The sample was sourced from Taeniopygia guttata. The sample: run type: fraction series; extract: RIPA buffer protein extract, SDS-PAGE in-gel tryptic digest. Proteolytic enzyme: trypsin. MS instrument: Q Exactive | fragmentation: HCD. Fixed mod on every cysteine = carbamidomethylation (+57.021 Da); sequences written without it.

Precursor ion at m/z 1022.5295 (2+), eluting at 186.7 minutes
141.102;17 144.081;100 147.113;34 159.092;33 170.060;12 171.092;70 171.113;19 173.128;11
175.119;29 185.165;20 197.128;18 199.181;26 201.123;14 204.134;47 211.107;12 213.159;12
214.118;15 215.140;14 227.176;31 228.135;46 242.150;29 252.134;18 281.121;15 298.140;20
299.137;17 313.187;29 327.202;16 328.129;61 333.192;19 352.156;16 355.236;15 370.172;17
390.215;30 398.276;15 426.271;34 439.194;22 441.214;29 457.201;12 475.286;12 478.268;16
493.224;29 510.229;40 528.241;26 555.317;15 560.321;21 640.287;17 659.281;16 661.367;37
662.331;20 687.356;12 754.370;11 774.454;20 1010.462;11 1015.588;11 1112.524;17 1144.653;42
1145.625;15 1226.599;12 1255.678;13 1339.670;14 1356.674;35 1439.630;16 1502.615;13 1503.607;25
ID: [Delta:H(2)C(2)]-AGGSASAMLQPLLDNQIGFK (40%)
Measured neutral mass: 2043.044 Da
Annotated peaks: 147.11 = y(1) | 299.14 = b(4) | 370.17 = b(5) | 457.20 = b(6) | 528.24 = b(7) | 659.28 = b(8) | 333.19 = y(3)-H2O | 1255.68 = y(11)-NH3 | 281.12 = b(4)-H2O | 439.19 = b(6)-H2O | 510.23 = b(7)-H2O